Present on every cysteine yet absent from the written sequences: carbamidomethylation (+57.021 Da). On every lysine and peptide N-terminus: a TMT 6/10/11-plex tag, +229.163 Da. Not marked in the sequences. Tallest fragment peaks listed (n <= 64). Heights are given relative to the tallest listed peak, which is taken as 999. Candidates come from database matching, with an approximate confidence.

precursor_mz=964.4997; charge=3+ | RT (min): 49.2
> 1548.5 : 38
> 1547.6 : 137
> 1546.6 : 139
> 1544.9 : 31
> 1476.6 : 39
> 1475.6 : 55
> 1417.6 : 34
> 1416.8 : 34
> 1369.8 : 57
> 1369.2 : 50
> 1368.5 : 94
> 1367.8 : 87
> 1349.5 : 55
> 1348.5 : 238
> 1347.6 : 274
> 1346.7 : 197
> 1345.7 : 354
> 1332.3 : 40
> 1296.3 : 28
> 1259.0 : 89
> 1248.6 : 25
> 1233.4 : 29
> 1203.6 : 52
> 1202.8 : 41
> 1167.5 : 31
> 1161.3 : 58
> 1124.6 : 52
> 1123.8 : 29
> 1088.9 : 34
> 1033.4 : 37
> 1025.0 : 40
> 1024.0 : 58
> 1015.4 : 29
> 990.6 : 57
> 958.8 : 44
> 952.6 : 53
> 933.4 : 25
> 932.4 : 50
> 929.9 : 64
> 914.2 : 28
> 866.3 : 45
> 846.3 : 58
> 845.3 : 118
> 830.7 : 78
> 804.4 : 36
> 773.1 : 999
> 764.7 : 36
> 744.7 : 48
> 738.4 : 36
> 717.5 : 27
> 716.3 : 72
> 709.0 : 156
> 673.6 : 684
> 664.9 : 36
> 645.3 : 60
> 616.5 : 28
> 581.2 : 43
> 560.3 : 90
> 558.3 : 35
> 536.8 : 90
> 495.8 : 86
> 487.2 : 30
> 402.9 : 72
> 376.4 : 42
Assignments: {"y1": 376.4, "y3": 804.4, "y3^2": 402.9, "y5": 990.6, "y5^2": 495.8, "y6^2": 560.3, "y7": 1248.6, "y8": 1345.7, "y8^2": 673.6, "y9": 1416.8, "y9^2": 709.0, "y11": 1544.9, "y11^2": 773.1, "y15^2": 929.9, "y17^2": 1024.0, "y20^2": 1167.5, "y23^2": 1296.3, "b3": 487.2, "b4": 558.3, "b5": 645.3, "b6": 716.3, "b7": 845.3, "b8": 932.4, "b9": 1033.4, "b11": 1161.3, "b13": 1347.6, "b15": 1475.6, "b15^2": 738.4, "b16": 1546.6, "b6 iso1": 717.5, "b7 iso1": 846.3, "y8 iso1": 1346.7, "b13 iso1": 1348.5, "b15 iso1": 1476.6, "b16 iso1": 1547.6}
Best candidate: AGEASAESTGAADGAAPEEGEAKK
Confidence in the match: 99%
Molecular formula: C112[13C]12H202N29[15N]3O46; Theoretical neutral mass: 2890.4765 Da; Precursor error: +0.3 ppm; Share of listed intensity explained: 76%; Protein: Brain acid soluble protein 1 (Basp1, Q91XV3); Location: 124-147; Taxon: Mus musculus; Order taken from the database: G2-E3, G10-A11, A12-D13, G14-A15, G20-E21, A22-K23

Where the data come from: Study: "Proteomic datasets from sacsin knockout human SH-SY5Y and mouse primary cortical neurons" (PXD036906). Source organism: Mus musculus. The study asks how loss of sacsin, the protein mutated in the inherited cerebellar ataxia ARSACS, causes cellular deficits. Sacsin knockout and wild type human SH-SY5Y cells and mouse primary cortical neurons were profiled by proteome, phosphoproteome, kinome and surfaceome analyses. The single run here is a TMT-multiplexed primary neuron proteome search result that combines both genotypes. The proteins underwent trypsin digestion. Fragmentation was done with CID. Fragment masses are of low resolution, good to about 0.5 m/z.